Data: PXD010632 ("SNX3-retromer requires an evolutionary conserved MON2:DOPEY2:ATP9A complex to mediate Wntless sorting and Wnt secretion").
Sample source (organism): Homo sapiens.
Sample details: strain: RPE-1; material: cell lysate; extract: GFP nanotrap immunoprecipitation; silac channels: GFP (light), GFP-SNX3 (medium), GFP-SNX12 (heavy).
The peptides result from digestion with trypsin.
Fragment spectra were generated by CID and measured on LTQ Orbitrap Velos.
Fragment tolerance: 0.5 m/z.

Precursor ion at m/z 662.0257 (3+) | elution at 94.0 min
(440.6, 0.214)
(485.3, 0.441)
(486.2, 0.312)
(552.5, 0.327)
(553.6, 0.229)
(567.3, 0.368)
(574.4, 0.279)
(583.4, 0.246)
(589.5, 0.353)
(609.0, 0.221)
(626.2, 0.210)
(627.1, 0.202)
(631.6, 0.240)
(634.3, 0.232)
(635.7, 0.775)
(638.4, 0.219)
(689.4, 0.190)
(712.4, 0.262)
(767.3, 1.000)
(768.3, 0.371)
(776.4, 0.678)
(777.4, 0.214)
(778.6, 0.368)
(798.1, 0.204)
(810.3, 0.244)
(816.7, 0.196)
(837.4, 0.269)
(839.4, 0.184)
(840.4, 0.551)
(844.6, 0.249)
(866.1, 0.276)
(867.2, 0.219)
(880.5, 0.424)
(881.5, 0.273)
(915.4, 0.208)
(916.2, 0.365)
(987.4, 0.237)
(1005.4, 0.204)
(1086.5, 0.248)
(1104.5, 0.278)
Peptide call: EDLDK[Label:13C(6)15N(2)]VEPAVIEAQNAVK[Label:13C(6)15N(2)] [99%]
Monoisotopic mass: 1983.0495 Da
Precursor mass error: +2.9 ppm
Explained intensity: 40%
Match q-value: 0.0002
Species: Homo sapiens
Fragment ions: 567.3 y5; 638.4 y6; 767.3 y7; 880.5 y8; 574.4 y11++; 837.4 b7; 1005.4 b9; 1104.5 b10; 552.5 b10++; 866.1 b16++; 915.4 b17++; 987.4 b9-H2O; 1086.5 b10-H2O; 768.3 y7 isotope; 881.5 y8 isotope